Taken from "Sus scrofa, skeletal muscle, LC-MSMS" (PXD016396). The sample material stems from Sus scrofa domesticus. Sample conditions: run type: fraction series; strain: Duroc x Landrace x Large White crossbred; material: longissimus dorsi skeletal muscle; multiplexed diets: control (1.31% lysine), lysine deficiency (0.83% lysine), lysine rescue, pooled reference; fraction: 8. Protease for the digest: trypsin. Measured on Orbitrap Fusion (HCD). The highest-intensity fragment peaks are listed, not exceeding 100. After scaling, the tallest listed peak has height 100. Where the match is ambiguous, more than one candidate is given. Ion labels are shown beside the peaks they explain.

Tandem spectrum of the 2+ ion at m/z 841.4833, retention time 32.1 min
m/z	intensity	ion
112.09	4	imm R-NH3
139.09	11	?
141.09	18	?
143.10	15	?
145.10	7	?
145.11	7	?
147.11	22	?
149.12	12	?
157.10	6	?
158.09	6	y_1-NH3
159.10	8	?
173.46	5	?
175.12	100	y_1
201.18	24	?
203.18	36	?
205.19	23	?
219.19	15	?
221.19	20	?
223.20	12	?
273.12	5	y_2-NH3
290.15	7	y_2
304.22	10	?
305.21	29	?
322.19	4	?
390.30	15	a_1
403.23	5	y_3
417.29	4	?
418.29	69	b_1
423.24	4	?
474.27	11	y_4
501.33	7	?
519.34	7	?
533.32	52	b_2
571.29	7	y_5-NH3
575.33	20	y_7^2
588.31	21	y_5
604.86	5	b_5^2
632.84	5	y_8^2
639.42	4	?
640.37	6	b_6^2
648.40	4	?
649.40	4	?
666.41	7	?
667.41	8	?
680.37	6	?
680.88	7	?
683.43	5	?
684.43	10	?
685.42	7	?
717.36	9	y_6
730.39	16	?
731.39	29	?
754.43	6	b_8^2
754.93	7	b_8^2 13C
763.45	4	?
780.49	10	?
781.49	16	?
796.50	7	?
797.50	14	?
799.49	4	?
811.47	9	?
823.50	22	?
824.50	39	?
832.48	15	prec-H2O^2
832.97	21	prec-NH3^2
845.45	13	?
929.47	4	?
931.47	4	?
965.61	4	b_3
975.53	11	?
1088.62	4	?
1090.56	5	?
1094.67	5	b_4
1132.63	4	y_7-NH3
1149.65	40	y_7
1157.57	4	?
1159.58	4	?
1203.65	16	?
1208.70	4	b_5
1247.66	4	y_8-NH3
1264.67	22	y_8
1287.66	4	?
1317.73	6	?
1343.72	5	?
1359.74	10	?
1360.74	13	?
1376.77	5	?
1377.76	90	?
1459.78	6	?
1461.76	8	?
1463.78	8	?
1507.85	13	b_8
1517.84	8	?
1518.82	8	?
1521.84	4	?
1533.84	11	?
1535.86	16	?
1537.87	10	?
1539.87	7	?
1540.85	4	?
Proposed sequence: (+304.21)-LDK(+304.21)ENALDR, uncertain; alternatively (+304.21)-LDK(+304.21)ENAIDR, uncertain
Observed mass: 1680.952 Da